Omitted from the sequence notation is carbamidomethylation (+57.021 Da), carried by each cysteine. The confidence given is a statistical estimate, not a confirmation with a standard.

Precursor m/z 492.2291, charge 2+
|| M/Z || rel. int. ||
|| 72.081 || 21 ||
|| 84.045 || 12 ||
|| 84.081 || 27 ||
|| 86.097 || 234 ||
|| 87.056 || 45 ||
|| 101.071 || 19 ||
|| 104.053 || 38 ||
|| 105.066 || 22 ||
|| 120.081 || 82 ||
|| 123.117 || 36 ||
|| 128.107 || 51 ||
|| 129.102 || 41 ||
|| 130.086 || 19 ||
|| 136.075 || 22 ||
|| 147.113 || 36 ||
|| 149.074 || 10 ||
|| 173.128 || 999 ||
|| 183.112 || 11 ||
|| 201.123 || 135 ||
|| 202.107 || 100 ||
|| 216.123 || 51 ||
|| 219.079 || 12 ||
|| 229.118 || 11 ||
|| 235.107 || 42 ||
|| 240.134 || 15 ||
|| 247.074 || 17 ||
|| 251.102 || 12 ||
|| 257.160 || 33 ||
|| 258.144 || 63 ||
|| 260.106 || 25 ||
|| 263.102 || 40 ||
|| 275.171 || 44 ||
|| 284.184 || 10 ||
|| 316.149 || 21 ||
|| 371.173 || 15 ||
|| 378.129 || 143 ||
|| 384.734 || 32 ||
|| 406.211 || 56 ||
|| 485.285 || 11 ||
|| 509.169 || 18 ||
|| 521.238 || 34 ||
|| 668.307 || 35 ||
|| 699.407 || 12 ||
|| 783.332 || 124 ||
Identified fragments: 147.11 [y1 +K] | 275.17 [y2 +Q] | 406.21 [y3 +M] | 521.24 [y4 +D] | 668.31 [y5 +F] | 783.33 [y6 +D] | 201.12 [b2 +SI] | 316.15 [b3 +D] | 129.10 [y1-H2O] | 130.09 [y1-NH3] | 257.16 [y2-H2O] | 258.14 [y2-NH3] | 183.11 [b2-H2O] | 173.13 [a2] | 219.08 [DM-CO internal] | 229.12 [ID internal] | 235.11 [DF-CO internal] | 247.07 [DM internal] | 260.11 [MQ internal] | 263.10 [DF internal] | 378.13 [DFD internal] | 509.17 [DFDM internal] | 84.05 [Imm-Q-NH3] | 84.08 [Imm-K-NH3] | 86.10 [Imm-L/I] | 101.07 [Imm-Q] | 104.05 [Imm-M] | 120.08 [Imm-F]
Proposed peptide: SIDFDMQK (99%)
Modifications: none
Formula: C42H66N10O15S
Calculated mass: 982.4430 Da
Error: +0.7 ppm
Matched intensity: 84%
Backbone bonds with an ion: 6 of 7
Residues the ladder does not order: S1-I2

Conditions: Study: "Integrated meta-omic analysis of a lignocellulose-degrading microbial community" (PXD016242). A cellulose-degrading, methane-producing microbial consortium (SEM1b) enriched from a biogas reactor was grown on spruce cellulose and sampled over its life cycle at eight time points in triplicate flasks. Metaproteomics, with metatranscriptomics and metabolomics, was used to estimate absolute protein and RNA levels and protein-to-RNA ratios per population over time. Sample details: organism: SEM1b microbial consortium (Ruminiclostridium thermocellum, Coprothermobacter proteolyticus, Methanothermobacter thermautotrophicus and others); material: cells from culture; medium: spruce cellulose medium; time: 18 h. Protease: trypsin. These are HCD spectra acquired on Q Exactive.